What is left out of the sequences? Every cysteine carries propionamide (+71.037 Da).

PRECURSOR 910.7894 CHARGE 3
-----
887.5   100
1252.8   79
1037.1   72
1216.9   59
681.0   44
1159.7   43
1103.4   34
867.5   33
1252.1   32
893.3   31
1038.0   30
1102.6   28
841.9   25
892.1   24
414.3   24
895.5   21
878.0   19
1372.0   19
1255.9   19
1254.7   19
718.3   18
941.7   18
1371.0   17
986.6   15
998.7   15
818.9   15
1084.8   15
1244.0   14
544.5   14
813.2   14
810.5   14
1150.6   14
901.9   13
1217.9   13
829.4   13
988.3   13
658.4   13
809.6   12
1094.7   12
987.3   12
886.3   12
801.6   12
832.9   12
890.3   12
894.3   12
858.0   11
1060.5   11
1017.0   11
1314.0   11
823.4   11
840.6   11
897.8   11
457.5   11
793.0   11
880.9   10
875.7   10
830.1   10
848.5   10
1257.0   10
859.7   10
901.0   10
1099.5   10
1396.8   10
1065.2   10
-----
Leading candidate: NIADLMTQ[Deamidated]AGVEELESENKIPATQK
Confidence: 45%
Also possible: NIADLMTQAGVEELESEN[Deamidated]KIPATQK (35%); NIADLMTQAGVEELESENKIPATQ[Deamidated]K (10%); another sequence or form (10%)
Organism: Homo sapiens; Neutral mass: 2729.346 Da
Assignments (first sequence): y15^2 (858.0) | y16^2 (886.3) | y18^2 (986.6) | y19^2 (1037.1) | y20^2 (1102.6) | y22^2 (1216.9) | y23^2 (1252.1) | b4 (414.3) | b6 (658.4)

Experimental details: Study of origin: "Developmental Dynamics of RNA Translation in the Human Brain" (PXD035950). Sample species: Homo sapiens. Sample conditions: material: neurons. For digestion, trypsin was used. Fragmentation was carried out by CID, with LTQ Orbitrap Velos as the instrument. MS2 resolution: low (0.5 m/z tolerance).